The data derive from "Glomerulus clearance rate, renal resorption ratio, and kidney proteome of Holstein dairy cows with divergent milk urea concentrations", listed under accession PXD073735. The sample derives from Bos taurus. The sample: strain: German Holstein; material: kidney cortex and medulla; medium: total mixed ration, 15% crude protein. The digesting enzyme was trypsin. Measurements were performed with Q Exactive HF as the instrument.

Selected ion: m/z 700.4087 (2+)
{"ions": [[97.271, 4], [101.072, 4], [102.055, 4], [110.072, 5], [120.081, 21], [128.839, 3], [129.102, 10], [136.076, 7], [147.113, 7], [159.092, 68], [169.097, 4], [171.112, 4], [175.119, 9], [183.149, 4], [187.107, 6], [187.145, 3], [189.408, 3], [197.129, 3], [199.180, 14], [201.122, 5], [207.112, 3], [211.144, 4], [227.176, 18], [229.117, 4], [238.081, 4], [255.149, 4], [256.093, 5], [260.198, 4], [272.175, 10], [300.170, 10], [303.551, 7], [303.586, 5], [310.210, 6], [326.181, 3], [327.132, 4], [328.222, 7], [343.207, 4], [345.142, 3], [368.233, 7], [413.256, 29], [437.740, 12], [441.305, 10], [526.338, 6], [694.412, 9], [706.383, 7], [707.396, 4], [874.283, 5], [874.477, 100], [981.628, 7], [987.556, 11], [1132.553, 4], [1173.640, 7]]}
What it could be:
1) LLWLPASYLPAR 99%
Modifications: none | Formula: C69H106N16O15 | Calculated monoisotopic mass: 1398.8024 Da | Mass error: +0.4 ppm | Share of listed intensity explained: 64% | Backbone bonds with an ion: 6 of 11 | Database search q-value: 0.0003 | Source protein: Retinol dehydrogenase 5 (RDH5, Q27979) | Protein positions: 289-300
Annotated peaks: Imm-Y 136.076 | Imm-W 159.092 | internal-PA 169.097 | y1 175.119 | internal-LP-CO 183.149 | a2 199.180 | internal-LP 211.144 | b2 227.176 | internal-LW-CO 272.175 | internal-LW 300.170 | y3-NH3 326.181 | y3 343.207 | b3 413.256 | y8 2+ 437.740 | b4 526.338 | y6 706.383 | y8 874.477 | y9 987.556 | y10 1173.640